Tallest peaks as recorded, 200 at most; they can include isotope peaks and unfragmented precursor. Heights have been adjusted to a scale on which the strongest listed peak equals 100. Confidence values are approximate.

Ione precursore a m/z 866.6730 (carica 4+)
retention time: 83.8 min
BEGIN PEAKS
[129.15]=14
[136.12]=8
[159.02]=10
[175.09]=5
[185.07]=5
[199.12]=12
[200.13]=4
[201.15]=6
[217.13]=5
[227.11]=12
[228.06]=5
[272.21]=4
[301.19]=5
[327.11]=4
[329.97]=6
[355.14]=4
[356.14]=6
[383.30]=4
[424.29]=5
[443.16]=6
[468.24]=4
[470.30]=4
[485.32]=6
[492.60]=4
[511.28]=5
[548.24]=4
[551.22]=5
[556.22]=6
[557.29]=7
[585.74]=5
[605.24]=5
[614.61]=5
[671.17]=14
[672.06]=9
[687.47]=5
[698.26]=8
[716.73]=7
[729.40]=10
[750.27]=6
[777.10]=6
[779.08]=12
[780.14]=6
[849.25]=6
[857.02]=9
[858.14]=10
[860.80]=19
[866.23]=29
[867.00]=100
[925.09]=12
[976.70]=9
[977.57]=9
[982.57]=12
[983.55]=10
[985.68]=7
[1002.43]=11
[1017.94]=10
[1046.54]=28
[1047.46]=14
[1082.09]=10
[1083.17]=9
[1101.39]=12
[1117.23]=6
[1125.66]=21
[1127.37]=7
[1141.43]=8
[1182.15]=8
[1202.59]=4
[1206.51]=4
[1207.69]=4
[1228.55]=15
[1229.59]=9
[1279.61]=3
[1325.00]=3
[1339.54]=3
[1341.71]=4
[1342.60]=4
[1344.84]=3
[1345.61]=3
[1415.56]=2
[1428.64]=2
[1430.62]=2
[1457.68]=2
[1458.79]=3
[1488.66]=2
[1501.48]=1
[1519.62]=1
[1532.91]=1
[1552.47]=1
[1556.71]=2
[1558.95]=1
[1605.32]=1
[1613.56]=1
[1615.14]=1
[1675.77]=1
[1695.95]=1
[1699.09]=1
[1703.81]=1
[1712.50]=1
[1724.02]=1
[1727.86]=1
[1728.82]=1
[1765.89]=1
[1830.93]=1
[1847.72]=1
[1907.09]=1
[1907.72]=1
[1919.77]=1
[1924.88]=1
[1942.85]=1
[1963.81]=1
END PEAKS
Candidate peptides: no reliable match
Neutral mass: 3462.663 Da

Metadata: The enzyme used for digestion was trypsin. The fragmentation method was HCD, and the measurements were made on Orbitrap Fusion. The fragment scans are low resolution (about ±0.5 m/z).